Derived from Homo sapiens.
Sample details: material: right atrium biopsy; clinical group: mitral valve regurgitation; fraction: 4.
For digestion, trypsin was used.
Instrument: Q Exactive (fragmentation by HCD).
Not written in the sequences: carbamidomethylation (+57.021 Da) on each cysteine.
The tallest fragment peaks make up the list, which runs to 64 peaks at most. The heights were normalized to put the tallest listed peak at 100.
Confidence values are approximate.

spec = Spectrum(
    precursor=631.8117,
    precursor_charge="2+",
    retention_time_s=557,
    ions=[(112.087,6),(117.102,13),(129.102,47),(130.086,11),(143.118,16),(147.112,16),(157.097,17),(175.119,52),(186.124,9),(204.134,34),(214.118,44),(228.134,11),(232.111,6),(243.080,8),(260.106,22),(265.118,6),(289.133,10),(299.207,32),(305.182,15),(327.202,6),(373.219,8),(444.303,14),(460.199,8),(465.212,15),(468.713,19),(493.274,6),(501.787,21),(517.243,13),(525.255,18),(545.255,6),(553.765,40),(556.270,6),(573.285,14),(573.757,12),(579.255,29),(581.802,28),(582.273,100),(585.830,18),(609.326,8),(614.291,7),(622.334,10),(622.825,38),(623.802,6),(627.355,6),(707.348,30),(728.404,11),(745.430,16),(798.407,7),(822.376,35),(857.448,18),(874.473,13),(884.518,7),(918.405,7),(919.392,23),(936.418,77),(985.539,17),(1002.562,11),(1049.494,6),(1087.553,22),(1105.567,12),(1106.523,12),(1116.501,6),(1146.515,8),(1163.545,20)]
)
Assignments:
y1+ +K: 147.112
y2+ +G: 204.134
y3+ +T: 305.182
y4+ +C: 465.212
y5+ +N: 579.255
y6+ +K: 707.348
y7+ +D: 822.376
y8+ +N: 936.418
y8++: 468.713
y9+ +L: 1049.494
y9++: 525.255
y10+ +G: 1106.523
y10++: 553.765
y11+ +G: 1163.545
y11++: 582.273
b2+ +VG: 157.097
b3+ +G: 214.118
b4+ +L: 327.202
b6+ +ND: 556.270
b8+ +KN: 798.407
b11+ +CTG: 1116.501
y1-NH3+: 130.086
y8-H2O+: 918.405
y8-NH3+: 919.392
y8-NH3++: 460.199
y10-NH3++: 545.255
y11-NH3+: 1146.515
y11-NH3++: 573.757
a2+: 129.102
a3+: 186.124
a4+: 299.207
internal LN: 228.134
Best match: VGGLNDKNCTGK (confidence 0.99)
Elemental formula: C50H87N17O19S
Monoisotopic mass: 1261.6085 Da
Precursor mass error: +0.3 ppm
Matched intensity: 61%
Bonds covered: 11 of 11
From protein: NAD(P)H oxidoreductase RTN4IP1, mitochondrial (RTN4IP1, Q8WWV3)
Location: 195-206
Neutral mass: 1261.609 Da
Residues whose order the peaks leave open: none